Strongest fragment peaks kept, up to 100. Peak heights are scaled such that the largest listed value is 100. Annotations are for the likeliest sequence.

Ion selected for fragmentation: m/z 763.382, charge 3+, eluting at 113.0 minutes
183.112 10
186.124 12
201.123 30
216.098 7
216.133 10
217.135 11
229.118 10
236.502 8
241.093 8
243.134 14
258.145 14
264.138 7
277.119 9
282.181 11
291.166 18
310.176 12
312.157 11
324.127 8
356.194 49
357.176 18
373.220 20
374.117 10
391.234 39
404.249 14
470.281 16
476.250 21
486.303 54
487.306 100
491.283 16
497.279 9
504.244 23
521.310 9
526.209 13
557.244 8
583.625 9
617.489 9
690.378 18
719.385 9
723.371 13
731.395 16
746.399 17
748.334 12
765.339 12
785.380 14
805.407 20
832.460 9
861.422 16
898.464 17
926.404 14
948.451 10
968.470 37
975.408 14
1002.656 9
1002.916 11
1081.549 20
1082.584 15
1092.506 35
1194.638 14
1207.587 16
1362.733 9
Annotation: 291.166 (y3 +GSK); 404.249 (y4 +I); 491.283 (y5 +S); 310.176 (y6^2 +Q); 690.378 (y7 +A); 805.407 (y8 +D); 968.470 (y9 +Y); 1081.549 (y10 +L); 1194.638 (y11 +L); 1362.733 (y13 +PA); 201.123 (b2 +LS); 926.404 (b9); 1207.587 (b12 +PAL); 216.133 (y2-H2O); 183.112 (b2-H2O); 312.157 (b3-H2O); 258.145 (int. SIG); 282.181 (int. PAL); 526.209 (int. PSHGM(ox))
First choice: LSEAPSHGM(ox)PALLYDAQSIGSK - 99%
PTMs: oxidation on M9 | Elemental formula: C99H158N26O34S | Monoisotopic mass: 2287.1154 Da | Intensity explained: 30% | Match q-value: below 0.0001 | Taxon: Chlorobaculum tepidum | Precursor neutral mass: 2287.124 Da | Residues whose order the peaks leave open: L1-S2, E3-M9, P10-A11, G20-K22
Further peaks fit a co-eluting peptide: VKINANIGNSALGSSIDEEVEK [z=3] - 748.334 (y6); 861.422 (y7); 948.451 (y8); 1092.506 (y10)

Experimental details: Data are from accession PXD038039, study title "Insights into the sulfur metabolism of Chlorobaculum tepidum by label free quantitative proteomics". The sample analysed here came from Chlorobaculum tepidum TLS. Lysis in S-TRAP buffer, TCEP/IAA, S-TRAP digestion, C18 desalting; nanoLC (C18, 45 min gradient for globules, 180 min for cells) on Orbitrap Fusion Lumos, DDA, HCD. Sample conditions: material: whole cell lysate; time: 20 hours post incubation. Digestion of the proteins employed trypsin. Note that fragmentation was by HCD.